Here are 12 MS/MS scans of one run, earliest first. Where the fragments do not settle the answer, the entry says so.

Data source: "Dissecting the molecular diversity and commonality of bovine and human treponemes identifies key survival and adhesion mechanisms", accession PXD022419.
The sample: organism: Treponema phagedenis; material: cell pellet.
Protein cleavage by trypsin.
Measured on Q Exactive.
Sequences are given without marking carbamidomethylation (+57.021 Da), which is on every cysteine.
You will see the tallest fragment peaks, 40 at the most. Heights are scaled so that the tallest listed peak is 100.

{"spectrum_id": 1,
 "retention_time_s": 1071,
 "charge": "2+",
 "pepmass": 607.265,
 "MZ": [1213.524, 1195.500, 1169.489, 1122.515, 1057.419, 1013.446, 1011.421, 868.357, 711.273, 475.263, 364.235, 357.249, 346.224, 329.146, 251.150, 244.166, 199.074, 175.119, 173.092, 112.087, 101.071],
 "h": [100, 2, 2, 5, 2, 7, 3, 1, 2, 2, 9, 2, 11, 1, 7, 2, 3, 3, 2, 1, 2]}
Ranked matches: none found

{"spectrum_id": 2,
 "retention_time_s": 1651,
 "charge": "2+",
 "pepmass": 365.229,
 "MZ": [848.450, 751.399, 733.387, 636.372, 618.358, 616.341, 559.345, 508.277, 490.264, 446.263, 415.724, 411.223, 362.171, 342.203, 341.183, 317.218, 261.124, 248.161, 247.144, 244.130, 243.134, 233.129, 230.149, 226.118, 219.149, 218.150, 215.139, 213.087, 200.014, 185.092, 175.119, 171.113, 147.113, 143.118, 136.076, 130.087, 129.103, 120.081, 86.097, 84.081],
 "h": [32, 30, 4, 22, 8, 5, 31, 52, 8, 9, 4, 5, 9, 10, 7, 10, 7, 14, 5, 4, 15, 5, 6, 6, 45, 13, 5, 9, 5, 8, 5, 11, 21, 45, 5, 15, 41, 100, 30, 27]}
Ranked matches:
- AVIEVAK	likely
- AVLEVAK	unlikely
These differ only by I and L, which have the same mass.
Marked peaks, taking the likeliest candidate: 143.12 a2 | 129.10 y1-H2O | 559.35 y5 | 86.10 imm. L/I | 84.08 imm. K-NH3 | 147.11 y1 | 130.09 y1-NH3 | 218.15 y2 | 171.11 b2 | 317.22 y3 | 342.20 int VIE | 446.26 y4
Further peaks fit a co-eluting peptide: VFPDKPYTK/3 at m/z 365.53, with 247.14 b2 | 248.16 y2 | 411.22 y3 | 508.28 y4 | 636.37 y5 | 751.40 y6 | 848.45 y7

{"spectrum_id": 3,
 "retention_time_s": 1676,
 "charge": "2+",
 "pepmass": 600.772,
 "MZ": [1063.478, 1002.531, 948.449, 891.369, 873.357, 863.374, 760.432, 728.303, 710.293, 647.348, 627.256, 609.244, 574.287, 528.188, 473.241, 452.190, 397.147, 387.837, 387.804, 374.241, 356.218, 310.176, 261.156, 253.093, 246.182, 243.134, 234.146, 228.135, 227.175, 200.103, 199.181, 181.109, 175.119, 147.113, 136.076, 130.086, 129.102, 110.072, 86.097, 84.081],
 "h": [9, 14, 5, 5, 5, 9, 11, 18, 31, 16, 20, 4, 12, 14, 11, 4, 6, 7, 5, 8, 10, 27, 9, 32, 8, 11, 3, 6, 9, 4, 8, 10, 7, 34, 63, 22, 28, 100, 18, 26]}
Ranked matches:
- HDGSSWNEIR	likely
Marked peaks: 110.07 imm. H | 253.09 b2 | 86.10 imm. L/I | 1063.48 y9 | 175.12 y1 | 397.15 b4 | 948.45 y8

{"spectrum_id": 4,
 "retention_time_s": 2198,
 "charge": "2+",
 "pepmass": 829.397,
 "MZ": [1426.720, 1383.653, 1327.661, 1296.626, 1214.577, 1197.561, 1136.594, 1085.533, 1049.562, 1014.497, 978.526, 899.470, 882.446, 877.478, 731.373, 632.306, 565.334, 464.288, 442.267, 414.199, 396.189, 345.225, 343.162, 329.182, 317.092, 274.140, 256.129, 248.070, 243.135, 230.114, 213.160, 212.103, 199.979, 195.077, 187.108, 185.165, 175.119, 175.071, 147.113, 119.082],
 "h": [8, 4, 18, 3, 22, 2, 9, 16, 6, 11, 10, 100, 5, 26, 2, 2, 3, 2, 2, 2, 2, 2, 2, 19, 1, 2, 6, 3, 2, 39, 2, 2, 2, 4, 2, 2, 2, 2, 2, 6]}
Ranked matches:
- SSVSCSATPSQTFAVK via the M+1 peak	probable
Mods: only the fixed ones
Marked peaks: 877.48 y8 | 978.53 y9 | 1136.59 y11 | 1049.56 y10 | 256.13 b3-H2O | 1383.65 y13 | 565.33 y5 | 1296.63 y12 | 274.14 b3 | 632.31 int PSQTFA | 414.20 int TPSQ | 147.11 y1 | 464.29 y4 | 175.07 b2 | 343.16 b4-H2O
Further peaks fit a co-eluting peptide: TQVIEADPNNQTGLR/2 at m/z 828.42, with 175.12 y1 | 230.11 b2 | 329.18 b3 | 345.23 y3 | 442.27 b4 | 899.47 y8 | 1014.50 y9 | 1085.53 y10 | 1214.58 y11 | 1327.66 y12 | 1426.72 y13

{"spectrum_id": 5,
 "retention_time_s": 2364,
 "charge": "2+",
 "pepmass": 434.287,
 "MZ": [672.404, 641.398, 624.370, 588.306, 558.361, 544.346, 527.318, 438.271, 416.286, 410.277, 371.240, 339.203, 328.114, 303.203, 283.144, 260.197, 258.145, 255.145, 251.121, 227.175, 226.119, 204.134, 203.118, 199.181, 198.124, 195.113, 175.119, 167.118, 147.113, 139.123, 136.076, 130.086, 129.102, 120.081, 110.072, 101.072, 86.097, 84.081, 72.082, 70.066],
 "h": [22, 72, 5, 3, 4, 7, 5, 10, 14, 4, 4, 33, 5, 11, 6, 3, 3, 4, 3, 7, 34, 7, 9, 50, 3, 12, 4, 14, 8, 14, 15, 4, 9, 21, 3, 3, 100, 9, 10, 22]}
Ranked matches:
- IIPQIVGK	confident
Mods: none
Marked peaks: 86.10 imm. L/I | 641.40 y6 | 199.18 a2 | 226.12 int PQ | 339.20 int IPQ | 70.07 imm. P | 416.29 y4 | 303.20 y3 | 438.27 int PQIV | 72.08 imm. V | 129.10 y1-H2O | 84.08 imm. K-NH3 | 147.11 y1 | 204.13 y2 | 544.35 y5 | 227.18 b2 | 624.37 y6-NH3 | 527.32 y5-NH3 | 130.09 y1-NH3 | 198.12 int PQ-CO | 101.07 imm. Q

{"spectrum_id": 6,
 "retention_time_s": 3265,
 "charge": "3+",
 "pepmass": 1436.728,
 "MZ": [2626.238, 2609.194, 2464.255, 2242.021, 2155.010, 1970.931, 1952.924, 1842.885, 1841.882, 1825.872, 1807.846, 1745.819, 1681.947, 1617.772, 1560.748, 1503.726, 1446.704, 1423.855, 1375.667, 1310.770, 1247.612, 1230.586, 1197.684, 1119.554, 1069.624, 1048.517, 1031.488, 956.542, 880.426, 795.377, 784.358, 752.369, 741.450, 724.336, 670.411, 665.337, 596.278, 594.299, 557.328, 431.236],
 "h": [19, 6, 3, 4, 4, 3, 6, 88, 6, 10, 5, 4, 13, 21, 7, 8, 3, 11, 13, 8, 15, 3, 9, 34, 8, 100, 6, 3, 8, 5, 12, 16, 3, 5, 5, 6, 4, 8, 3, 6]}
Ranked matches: not identified

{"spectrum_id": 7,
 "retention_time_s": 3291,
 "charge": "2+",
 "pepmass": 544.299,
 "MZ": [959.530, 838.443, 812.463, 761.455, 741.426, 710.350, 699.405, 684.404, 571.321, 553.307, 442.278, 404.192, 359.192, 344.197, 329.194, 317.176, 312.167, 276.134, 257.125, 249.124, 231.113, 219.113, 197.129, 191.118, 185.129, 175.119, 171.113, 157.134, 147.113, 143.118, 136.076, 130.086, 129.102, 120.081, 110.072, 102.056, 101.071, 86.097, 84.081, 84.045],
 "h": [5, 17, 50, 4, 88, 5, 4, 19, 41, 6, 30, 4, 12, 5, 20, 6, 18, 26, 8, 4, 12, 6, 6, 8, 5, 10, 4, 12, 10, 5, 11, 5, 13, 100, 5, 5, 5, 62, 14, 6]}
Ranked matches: not identified

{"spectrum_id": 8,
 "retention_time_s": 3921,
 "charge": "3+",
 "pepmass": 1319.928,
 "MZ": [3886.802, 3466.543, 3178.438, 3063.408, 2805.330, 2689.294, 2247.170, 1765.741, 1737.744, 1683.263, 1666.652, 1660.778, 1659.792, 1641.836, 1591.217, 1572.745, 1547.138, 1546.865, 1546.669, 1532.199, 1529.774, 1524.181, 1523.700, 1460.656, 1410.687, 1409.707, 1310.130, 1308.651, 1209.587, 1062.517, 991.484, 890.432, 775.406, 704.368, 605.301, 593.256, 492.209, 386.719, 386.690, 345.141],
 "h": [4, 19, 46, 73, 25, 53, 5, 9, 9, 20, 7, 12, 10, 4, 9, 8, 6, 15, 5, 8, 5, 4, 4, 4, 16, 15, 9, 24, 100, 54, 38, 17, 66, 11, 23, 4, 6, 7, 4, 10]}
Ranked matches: no peptide assigned

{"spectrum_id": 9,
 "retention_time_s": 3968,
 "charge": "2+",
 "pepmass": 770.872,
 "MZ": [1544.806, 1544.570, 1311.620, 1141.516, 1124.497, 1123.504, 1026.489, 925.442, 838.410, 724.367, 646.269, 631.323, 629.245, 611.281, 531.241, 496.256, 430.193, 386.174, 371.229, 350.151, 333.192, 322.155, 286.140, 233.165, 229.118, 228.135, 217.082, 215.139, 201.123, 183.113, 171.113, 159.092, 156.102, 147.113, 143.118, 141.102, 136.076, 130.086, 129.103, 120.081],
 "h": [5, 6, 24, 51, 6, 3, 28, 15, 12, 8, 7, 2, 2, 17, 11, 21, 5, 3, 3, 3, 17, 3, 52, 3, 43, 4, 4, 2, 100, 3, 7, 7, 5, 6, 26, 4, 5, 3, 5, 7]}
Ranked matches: no peptide assigned
Some peaks fit a peptide that may have been co-isolated: DIGIDTSNLDYWK/2 at m/z 770.37, with 147.11 y1 | 229.12 b2 | 286.14 b3 | 333.19 y2 | 496.26 y3 | 611.28 y4 | 724.37 y5 | 838.41 y6 | 925.44 y7 | 1026.49 y8 | 1141.52 y9 | 1311.62 y11

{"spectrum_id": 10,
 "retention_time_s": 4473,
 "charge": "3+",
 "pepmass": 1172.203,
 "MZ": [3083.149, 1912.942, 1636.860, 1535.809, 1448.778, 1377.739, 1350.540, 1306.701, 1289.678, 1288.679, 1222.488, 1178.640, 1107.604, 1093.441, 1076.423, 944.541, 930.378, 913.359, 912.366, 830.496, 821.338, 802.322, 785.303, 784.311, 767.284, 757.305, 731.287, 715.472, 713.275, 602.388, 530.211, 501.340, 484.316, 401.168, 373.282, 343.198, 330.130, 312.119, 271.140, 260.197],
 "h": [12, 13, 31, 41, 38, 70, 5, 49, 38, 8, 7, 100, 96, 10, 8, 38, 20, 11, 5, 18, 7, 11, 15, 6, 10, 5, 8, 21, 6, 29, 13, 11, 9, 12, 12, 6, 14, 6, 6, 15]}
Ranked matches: no confident match
Some peaks fit a peptide that may have been co-isolated: AEEAENSAQYEQSYGGYTSAAQAYNDLTQIIK/3 at m/z 1171.87, with 260.20 y2 | 330.13 b3 | 373.28 y3 | 401.17 b4 | 501.34 y4 | 530.21 b5 | 602.39 y5 | 715.47 y6 | 731.29 b7 | 802.32 b8 | 830.50 y7 | 930.38 b9 | 944.54 y8 | 1093.44 b10 | 1107.60 y9 | 1178.64 y10 | 1222.49 b11 | 1306.70 y11 | 1350.54 b12 | 1377.74 y12 | 1448.78 y13 | 1535.81 y14 | 1636.86 y15

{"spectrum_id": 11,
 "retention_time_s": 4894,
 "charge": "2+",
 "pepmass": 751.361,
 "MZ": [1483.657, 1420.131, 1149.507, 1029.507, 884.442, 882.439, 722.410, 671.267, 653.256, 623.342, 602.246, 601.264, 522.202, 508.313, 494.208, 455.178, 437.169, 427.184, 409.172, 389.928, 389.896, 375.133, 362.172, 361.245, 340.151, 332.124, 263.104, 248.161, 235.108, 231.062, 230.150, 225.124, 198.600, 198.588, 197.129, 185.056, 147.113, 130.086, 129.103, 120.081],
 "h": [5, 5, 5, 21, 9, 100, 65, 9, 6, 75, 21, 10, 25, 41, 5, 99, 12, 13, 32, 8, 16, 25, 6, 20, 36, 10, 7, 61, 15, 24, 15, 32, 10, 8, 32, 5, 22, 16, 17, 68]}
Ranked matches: none found
Some peaks fit a peptide that may have been co-isolated: QLDDFCVDFITK/2 at m/z 750.86, with 147.11 y1 | 248.16 y2 | 361.25 y3 | 508.31 y4 | 623.34 y5 | 722.41 y6 | 882.44 y7 | 1029.51 y8

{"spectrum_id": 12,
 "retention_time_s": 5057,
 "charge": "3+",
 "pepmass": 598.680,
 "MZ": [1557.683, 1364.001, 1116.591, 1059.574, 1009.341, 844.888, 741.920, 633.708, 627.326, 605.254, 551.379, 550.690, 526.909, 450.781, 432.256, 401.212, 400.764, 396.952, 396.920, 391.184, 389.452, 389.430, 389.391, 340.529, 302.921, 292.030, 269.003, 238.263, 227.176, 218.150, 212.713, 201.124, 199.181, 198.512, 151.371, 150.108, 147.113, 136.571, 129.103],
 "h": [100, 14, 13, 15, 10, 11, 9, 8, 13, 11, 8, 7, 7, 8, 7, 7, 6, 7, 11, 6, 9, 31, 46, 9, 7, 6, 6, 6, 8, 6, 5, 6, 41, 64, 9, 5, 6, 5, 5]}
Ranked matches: no reliable match